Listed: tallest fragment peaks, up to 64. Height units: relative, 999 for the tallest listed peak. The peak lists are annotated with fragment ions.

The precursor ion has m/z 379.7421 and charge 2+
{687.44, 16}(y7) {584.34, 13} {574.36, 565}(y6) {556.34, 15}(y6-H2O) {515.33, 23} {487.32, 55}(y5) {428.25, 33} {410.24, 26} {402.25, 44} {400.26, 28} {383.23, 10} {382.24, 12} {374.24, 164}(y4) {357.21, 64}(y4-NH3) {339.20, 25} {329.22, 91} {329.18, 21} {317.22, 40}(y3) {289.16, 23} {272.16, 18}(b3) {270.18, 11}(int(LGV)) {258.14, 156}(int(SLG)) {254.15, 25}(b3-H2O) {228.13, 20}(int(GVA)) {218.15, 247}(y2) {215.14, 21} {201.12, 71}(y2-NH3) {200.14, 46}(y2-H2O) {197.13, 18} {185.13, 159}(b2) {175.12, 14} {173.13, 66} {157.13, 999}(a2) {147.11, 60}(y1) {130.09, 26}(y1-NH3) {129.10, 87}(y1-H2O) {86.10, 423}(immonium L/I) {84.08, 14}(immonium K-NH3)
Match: AISLGVAK
Conf.: almost certain
Formula: C34H63N9O10 | Calculated monoisotopic mass: 757.4698 Da | Bonds covered: 7 of 7 | Order not fixed by the main ion series: none

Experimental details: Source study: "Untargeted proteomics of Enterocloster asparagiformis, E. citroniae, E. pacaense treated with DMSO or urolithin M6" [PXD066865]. Conditions of this sample: material: cell lysate; treatment: vehicle (DMSO); time: 4 h. Proteins were subjected to digestion with trypsin. Instrument | Orbitrap Fusion.